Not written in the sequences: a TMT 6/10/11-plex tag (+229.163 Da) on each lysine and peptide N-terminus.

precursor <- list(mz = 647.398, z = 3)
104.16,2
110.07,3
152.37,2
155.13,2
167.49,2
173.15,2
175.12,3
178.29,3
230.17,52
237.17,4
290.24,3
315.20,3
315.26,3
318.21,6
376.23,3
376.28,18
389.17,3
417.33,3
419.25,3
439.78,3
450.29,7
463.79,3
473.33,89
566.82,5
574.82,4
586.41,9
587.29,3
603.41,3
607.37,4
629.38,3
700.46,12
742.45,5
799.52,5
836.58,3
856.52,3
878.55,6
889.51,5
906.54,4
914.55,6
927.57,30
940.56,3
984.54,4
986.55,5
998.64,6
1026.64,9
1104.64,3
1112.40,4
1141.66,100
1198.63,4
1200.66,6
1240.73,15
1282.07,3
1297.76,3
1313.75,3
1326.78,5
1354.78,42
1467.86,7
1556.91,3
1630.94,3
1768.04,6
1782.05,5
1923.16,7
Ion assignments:
376.28 → y1
473.33 → y2
237.17 → y2++
586.41 → y3
700.46 → y4
799.52 → y5
914.55 → y6
927.57 → b5
1026.64 → b6
1141.66 → b7
1240.73 → b8
1354.78 → b9
1467.86 → b10
998.64 → a6
1326.78 → a9
230.17 → whole tag
Candidate: GKGPEVDVNLPK
Probability: 99%
Calculated mass: 1939.1711 Da | Matched intensity: 71% | Observed mass: 1939.172 Da

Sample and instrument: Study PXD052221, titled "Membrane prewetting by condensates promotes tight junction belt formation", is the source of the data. Organism(s): Canis lupus familiaris. Sample details: strain: MDCK-II. Proteins were digested with trypsin. Instrument used: Orbitrap Fusion Lumos.